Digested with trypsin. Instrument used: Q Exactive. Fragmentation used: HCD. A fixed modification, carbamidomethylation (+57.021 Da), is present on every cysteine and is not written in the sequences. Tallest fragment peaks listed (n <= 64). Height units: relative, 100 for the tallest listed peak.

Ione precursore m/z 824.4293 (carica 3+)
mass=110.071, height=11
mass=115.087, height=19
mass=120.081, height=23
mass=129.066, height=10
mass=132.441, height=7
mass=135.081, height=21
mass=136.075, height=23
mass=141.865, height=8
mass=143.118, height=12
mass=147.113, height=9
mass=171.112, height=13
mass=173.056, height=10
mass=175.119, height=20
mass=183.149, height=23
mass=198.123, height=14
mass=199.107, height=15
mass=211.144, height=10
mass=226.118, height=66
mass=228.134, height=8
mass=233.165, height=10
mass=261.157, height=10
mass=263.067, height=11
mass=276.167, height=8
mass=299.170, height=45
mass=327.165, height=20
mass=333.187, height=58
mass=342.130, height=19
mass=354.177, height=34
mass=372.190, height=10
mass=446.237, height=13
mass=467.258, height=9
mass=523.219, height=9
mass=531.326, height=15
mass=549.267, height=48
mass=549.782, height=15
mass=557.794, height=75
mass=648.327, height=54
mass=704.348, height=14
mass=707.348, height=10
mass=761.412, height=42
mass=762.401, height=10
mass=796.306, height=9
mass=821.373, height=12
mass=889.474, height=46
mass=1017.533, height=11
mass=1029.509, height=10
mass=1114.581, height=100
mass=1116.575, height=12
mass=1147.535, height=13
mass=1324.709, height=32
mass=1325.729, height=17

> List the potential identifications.
GLQFIM[Oxidation]DPQTPLPQQIVTDGTR, probability 0.85 or GLQFVM[Oxidation]EPQTPLPQQIVTDGTR, probability 0.05
Different peptides fit this precursor.

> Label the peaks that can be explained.
175.119 y1, 276.167 y2, 333.187 y3, 549.267 y5, 648.327 y6, 761.412 y7, 889.474 y8, 1017.533 y9, 1114.581 y10, 557.794 y10^2, 1324.709 y12, 171.112 b2, 299.170 b3, 446.237 b4, 821.373 b7, 1147.535 b10, 143.118 a2, 173.056 int. DG, 183.149 int. PL-CO, 198.123 int. PQ-CO, 199.107 int. TP, 211.144 int. PL, 226.118 int. PQ, 233.165 int. FI-CO, 261.157 int. FI, 263.067 int. M[Oxidation]D, 327.165 int. PQT, 354.177 int. PQQ, 467.258 int. LPQQ, 523.219 int. FIM[Oxidation]D, 120.081 immonium F